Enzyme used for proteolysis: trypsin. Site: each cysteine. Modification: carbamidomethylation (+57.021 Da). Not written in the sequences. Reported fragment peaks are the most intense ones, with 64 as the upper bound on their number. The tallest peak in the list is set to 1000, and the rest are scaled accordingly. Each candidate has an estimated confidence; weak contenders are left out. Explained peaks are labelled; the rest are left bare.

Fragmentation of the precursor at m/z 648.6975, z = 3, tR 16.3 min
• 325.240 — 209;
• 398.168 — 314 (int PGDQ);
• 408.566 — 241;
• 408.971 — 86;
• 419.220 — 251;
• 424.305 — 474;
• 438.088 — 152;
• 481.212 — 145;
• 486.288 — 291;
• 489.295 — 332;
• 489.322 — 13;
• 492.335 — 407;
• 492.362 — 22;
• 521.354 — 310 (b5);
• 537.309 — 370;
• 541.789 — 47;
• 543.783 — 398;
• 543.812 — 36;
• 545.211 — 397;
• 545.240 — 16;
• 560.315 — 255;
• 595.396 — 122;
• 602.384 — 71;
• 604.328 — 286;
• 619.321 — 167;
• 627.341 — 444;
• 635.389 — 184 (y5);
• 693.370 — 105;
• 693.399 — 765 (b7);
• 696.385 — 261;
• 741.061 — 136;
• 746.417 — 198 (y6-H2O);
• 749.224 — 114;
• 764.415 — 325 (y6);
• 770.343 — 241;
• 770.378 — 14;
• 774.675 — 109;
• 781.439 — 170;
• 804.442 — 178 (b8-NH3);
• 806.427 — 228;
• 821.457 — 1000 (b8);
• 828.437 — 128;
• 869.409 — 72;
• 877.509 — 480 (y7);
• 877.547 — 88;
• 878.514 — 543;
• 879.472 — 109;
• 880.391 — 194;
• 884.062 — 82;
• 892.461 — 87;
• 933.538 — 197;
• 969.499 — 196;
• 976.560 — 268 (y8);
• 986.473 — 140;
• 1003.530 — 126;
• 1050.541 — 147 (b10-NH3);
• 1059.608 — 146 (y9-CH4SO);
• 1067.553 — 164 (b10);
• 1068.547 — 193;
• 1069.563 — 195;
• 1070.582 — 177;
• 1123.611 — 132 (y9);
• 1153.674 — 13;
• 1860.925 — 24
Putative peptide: KPVVPGDQM(+15.99)VIEVEFLK (confidence 90%)
Monoisotopic mass: 1943.0438 Da; Bond coverage: 7 of 16; Observed mass: 1943.071 Da